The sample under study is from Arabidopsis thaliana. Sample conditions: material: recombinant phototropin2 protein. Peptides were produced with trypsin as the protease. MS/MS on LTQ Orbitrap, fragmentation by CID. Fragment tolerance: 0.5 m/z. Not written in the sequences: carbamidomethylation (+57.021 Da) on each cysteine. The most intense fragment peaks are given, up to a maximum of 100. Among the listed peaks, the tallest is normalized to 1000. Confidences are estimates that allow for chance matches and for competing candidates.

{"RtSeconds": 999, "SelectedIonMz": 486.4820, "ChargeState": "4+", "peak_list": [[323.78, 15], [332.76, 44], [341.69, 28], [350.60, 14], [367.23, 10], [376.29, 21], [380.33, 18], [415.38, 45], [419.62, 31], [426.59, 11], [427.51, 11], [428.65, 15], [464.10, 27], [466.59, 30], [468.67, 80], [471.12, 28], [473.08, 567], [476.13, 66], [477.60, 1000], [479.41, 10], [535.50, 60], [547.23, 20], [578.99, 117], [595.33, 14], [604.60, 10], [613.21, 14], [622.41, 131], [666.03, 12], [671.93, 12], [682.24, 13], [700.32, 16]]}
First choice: ETHGSTSSSSKPPLDGNNK
Match confidence: good
Monoisotopic mass: 1941.9028 Da | Share of listed intensity explained: 13% | Cleavages seen: 4 of 18 | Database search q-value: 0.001 | Measured neutral mass: 1941.899 Da | Residues whose order the peaks leave open: E1-S7, S10-L14, D15-K19
Fragment annotation:
y5+ 547.23
y10++ 535.50
y11++ 578.99
y12++ 622.41